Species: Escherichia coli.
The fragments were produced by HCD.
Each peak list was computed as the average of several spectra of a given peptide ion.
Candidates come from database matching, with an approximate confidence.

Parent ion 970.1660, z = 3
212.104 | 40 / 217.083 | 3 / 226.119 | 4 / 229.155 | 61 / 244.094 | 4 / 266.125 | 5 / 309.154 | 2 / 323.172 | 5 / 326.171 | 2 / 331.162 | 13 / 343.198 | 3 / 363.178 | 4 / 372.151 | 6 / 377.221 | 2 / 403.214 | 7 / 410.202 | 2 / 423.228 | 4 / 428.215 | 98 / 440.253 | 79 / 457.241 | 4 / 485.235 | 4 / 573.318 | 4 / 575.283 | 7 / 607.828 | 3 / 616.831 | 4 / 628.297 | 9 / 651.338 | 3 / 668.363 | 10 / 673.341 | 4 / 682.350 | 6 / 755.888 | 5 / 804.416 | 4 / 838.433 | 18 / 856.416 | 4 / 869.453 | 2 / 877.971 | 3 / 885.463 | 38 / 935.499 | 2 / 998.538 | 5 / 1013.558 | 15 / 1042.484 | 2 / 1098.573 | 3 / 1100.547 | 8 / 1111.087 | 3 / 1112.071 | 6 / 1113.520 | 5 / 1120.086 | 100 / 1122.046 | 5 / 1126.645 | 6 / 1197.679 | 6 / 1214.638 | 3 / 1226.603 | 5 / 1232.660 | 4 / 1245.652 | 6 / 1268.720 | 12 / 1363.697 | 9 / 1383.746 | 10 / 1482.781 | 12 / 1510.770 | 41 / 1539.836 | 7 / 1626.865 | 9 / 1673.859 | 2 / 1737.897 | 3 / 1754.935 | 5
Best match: AGDQIQSGVDAAIKPGNTLPMRN[+0.9840]IPVGST
Confidence: medium, 65%
Lower-ranked matches: AGDQIQSGVDAAIKPGN[+0.9840]TLPMRNIPVGST, very low, 25%; none of these, very low, 10%
Positional isomers that this scan does not fully resolve.
From protein: Large ribosomal subunit protein uL2 (rplB, P60422)
Position in protein: 112-140
Protein's organism: Escherichia coli
Labelled peaks (top candidate):
  372.151 b4
  1113.520 b12
  1226.603 b13
  573.318 y6
  485.235 b5
  457.241 a5
  244.094 b3
  856.416 b9
  1111.087 b22++
  1042.484 b11